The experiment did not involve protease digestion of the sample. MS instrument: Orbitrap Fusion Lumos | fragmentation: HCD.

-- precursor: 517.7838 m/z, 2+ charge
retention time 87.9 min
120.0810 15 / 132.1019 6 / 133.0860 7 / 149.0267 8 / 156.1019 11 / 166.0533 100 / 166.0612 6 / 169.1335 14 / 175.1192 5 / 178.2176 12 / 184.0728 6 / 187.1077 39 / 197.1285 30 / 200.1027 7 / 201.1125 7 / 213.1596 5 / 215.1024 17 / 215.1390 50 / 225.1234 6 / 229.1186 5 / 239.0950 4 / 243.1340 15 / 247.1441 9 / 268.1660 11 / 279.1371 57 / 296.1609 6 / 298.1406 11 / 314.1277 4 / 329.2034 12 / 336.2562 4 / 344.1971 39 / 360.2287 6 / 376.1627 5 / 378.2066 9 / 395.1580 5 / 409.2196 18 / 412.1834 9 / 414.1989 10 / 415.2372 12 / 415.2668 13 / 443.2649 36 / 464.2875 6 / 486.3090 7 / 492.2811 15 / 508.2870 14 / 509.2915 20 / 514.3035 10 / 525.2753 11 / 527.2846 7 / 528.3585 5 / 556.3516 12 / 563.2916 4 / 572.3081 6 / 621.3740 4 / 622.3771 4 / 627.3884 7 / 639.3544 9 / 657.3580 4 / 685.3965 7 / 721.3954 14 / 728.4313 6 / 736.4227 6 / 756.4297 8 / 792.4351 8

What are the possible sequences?
EIAPVFVLM[Oxidation]
Certainty: 0.99

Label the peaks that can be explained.
166.05: y1 +M[Oxidation]
279.14: y2 +L
378.21: y3 +V
525.28: y4 +F
721.40: y6 +PV
792.44: y7 +A
243.13: b2 +EI
657.36: b6
756.43: b7 +V
225.12: b2-H2O
296.16: b3-H2O
492.28: b5-H2O
639.35: b6-H2O
215.14: a2
728.43: a7
268.17: internal APV
344.20: internal PVF
360.23: internal FVL
415.24: internal APVF
443.26: internal PVFV
556.35: internal PVFVL
120.08: imm F

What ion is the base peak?
That peak, m/z 166.0533, is y1: the last residue (M), charge 1+.

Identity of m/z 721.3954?
m/z 721.3954: y6, the last 6 residues (PVFVLM), charge 1+.

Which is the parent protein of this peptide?
Cysteine sulfinic acid decarboxylase (CSAD, Q9Y600), residues 119 to 127 (shared; other genes: 1).

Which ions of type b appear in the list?
b2, b6 and b7.